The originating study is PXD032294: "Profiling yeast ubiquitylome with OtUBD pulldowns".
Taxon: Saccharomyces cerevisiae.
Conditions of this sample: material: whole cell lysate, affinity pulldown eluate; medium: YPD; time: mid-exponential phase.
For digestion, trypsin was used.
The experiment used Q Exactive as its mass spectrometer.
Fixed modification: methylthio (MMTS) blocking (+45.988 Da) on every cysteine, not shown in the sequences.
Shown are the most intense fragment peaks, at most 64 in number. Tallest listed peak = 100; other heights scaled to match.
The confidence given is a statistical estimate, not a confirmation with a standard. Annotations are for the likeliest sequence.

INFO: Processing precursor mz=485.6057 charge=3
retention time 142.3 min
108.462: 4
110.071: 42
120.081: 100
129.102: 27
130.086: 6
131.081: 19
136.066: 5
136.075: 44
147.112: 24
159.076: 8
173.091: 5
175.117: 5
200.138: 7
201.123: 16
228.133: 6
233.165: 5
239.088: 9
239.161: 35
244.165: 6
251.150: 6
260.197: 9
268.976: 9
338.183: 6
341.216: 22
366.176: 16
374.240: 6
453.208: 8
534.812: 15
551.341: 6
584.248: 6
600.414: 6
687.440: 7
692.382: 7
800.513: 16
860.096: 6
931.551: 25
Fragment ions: 110.071 -> imm H | 129.102 -> y1-H2O+ | 130.086 -> y1-NH3+ | 131.081 -> a2+ | 147.112 -> y1+ | 159.076 -> b2+ | 244.165 -> y4++ | 260.197 -> y2+ | 341.216 -> int(LLN) | 366.176 -> int(DLH) | 374.240 -> y3+ | 453.208 -> int(SDLH) | 534.812 -> y9++ | 600.414 -> y5+ | 687.440 -> y6+ | 692.382 -> y12++ | 800.513 -> y7+ | 931.551 -> y8+
First choice: ASDLHMLSLLNIK - high, 99%
Mods: none | Formula: C64H111N17O19S | Monoisotopic mass: 1453.7963 Da | Mass error: -0.7 ppm | Backbone bonds with an ion: 11 of 12 | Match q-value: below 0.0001 | From protein: Serine/threonine-protein kinase PSK2 (PSK2, Q08217) | Protein positions: 195-207 | Residues whose order the peaks leave open: D3-L4